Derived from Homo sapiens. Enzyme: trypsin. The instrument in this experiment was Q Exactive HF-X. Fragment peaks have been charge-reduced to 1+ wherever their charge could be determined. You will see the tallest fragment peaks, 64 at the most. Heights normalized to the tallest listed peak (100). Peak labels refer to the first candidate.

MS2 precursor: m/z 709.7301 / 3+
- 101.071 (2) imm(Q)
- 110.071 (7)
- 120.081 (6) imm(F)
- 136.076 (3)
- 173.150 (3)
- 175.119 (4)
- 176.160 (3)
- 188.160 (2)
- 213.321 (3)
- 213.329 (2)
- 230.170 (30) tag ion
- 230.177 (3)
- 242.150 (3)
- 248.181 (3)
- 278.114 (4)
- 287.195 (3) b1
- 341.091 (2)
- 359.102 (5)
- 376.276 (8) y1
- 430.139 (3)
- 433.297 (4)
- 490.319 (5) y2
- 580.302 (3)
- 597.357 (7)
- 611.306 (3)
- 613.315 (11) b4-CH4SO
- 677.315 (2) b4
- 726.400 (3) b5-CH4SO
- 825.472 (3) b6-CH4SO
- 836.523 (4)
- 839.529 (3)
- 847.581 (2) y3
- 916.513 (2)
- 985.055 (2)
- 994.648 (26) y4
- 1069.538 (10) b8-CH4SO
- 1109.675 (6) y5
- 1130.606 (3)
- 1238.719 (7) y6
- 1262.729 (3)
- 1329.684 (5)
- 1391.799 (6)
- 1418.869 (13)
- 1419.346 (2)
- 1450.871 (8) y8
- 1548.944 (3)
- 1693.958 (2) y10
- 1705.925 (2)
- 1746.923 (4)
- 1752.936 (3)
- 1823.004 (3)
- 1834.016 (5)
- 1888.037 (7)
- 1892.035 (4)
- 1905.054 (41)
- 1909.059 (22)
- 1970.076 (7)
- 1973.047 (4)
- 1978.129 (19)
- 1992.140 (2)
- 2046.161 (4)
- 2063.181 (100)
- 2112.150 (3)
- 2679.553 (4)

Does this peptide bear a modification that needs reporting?
Yes. To report: a TMT 6/10/11-plex tag on the N-terminus, oxidation on M2, a TMT 6/10/11-plex tag on K10 and a TMT 6/10/11-plex tag on K12.

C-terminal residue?
K, lysine.

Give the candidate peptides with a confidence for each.
[+229.1629]-GM[+15.9949]QDLVEDFK[+229.1629]NK[+229.1629] (prob. 0.99)

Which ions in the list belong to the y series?
y1, y2, y3, y4, y5, y6, y8 and y10.